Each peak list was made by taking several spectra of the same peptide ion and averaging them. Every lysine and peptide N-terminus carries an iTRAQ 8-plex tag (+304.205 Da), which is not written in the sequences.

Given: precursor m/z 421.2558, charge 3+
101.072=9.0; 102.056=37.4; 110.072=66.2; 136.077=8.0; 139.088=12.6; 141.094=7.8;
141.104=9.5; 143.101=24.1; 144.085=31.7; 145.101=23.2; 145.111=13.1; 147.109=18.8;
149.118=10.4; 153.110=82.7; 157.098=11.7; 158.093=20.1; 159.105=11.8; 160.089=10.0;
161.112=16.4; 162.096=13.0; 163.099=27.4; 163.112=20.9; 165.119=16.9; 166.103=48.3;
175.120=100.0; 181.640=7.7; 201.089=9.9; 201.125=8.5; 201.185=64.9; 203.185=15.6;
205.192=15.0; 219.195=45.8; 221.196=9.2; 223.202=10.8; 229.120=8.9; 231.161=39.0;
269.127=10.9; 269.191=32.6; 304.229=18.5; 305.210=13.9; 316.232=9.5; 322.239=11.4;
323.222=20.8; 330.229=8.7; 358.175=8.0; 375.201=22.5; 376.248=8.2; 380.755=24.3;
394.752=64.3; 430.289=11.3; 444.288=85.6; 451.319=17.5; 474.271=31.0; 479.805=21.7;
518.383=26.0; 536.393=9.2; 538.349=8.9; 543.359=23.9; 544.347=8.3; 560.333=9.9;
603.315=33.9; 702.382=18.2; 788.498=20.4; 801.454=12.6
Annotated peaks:
- 175.12: y1 +R
- 375.20: y3 +AE
- 474.27: y4 +V
- 603.32: y5 +E
- 702.38: y6 +V
- 801.45: y7 +V
- 231.16: b1^2+ +R
- 330.23: b3^2+ +VV
- 788.50: b4 +E
- 394.75: b4^2+
- 444.29: b5^2+ +V
- 479.81: b6^2+ +A
- 158.09: y1-17
- 358.18: y3-17
- 543.36: b2-17
- 102.06: immonium E
- 305.21: intact tag
Interpretation: RVVEVAER (prob. 99%)
Chemical formula: C47[13C]7H96N17[15N]O16
Monoisotopic mass: 1260.7457 Da
Species: Escherichia coli

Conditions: Sampled organism(s): Escherichia coli. Fragmented using HCD.